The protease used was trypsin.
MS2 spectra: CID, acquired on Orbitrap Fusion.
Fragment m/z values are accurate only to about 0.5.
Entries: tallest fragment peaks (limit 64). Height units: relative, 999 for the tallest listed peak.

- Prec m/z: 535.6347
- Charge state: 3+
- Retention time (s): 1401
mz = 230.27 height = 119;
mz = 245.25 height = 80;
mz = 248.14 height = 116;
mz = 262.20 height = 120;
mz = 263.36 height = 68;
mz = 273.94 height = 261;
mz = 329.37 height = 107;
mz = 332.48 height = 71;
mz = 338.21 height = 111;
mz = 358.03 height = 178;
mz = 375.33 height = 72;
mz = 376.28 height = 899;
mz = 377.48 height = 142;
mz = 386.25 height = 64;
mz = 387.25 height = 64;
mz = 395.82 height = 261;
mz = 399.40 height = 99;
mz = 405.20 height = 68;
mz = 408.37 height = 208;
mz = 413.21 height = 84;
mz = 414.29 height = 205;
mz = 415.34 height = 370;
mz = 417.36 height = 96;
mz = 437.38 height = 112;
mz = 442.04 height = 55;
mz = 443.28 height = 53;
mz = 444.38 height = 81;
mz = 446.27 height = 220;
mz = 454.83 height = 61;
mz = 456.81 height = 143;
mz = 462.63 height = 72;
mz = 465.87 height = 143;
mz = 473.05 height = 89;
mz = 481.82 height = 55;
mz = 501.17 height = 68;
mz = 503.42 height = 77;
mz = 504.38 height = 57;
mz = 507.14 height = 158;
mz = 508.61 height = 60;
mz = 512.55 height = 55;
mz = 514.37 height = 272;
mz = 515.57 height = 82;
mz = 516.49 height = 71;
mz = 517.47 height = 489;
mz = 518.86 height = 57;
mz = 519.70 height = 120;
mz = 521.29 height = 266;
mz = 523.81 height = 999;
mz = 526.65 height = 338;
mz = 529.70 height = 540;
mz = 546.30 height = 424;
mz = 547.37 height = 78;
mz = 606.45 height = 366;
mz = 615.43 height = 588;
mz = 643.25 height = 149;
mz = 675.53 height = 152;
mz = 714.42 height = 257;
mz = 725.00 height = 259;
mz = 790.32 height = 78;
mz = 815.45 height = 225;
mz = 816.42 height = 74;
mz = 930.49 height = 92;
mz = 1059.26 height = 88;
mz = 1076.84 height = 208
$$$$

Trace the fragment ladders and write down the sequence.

Charge 3+ and m/z 535.6347 put the neutral mass of the precursor at 1603.882 Da.

The y-ion series, read from the C-terminus, with a start of 19.018 (water plus a proton):
y1 376.28: +357.26 = K(+229.16)
y? 546.30: +170.02 = possibly A + V, or G + L/I (order not shown)
y? 675.53: +129.23 = E
y? 790.32: +114.79 = D
From the final y ion to the whole peptide (MH+): 814.57 = an unread stretch

b series, N-terminal residue first, counted from a proton (1.007):
b? 643.25: +642.24 = an unread stretch
b? 714.42: +71.17 = A
b? 815.45: +101.03 = T
b? 930.49: +115.04 = D
End of the b ladder to MH+ - H2O: 656.39 = an unread stretch

That gives <gap 642.24>ATDE<gap 170.02>K(tmt); these steps do not settle the rest.

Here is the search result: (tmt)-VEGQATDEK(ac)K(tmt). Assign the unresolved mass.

642.24: (tmt)-VEGQ, 642.354 by calculation
170.02: K(ac), 170.106 by calculation
Total: 1603.882 Da calculated, 1603.882 Da from the precursor.

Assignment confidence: 0.99
Marked peaks: 376.28 = y1+ | 546.30 = y2+ | 273.94 = y2++ | 675.53 = y3+ | 338.21 = y3++ | 790.32 = y4+ | 395.82 = y4++ | 446.27 = y5++ | 481.82 = y6++ | 643.25 = b4+ | 714.42 = b5+ | 358.03 = b5++ | 815.45 = b6+ | 408.37 = b6++ | 930.49 = b7+ | 465.87 = b7++ | 615.43 = b9++ | 437.38 = y5-H2O++ | 399.40 = b6-H2O++ | 456.81 = b7-H2O++ | 521.29 = b8-H2O++ | 606.45 = b9-H2O++ | 529.70 = prec-H2O+++ | 377.48 = y1+ isotope | 547.37 = y2+ isotope | 816.42 = b6+ isotope